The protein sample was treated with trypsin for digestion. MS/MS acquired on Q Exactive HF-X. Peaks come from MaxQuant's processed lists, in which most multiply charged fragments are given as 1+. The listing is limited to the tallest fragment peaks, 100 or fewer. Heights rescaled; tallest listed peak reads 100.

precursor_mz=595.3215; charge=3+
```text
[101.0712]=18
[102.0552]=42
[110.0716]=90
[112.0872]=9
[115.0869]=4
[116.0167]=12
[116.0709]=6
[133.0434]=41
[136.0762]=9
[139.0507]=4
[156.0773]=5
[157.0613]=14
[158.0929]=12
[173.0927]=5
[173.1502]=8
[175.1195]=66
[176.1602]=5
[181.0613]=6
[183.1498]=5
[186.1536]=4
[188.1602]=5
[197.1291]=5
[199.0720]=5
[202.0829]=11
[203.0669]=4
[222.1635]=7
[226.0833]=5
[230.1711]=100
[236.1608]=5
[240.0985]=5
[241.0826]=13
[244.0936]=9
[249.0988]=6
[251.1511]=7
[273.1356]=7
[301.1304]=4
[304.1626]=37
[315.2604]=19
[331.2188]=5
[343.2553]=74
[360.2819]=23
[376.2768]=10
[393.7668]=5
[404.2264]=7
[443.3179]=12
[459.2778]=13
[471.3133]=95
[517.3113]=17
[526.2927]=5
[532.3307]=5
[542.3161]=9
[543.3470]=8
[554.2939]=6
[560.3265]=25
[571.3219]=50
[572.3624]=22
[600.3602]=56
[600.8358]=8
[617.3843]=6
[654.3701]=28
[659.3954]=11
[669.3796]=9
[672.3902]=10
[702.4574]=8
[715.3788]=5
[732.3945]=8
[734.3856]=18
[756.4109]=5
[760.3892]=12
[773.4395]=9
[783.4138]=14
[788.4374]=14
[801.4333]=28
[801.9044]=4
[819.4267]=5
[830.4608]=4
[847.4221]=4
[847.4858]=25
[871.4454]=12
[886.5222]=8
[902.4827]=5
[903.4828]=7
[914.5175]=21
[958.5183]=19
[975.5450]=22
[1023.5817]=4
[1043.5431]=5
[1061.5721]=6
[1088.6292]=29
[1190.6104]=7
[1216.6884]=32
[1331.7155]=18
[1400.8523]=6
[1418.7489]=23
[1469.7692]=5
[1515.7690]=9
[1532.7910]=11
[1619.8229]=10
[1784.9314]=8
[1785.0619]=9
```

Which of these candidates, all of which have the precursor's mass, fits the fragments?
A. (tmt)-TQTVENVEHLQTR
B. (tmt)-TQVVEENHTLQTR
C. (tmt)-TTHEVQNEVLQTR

Answer: A ((tmt)-TQTVENVEHLQTR). b and y ions that find a matching peak: 11 for A, 5 for B and 4 for C.

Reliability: 99%
Assignments: 230.1711 (intact tag), 110.0716 (imm(H)), 175.1195 (y1), 102.0552 (imm(E)), 654.3701 (y5), 560.3265 (b3), 101.0712 (imm(Q)), 517.3113 (y4), 783.4138 (y6), 788.4374 (b5), 459.2778 (b2), 158.0929 (y1-NH3), 659.3954 (b4), 542.3161 (b3-H2O), 112.0872 (imm(R-NH3)), 404.2264 (y3), 331.2188 (b1), 902.4827 (b6), 532.3307 (a3)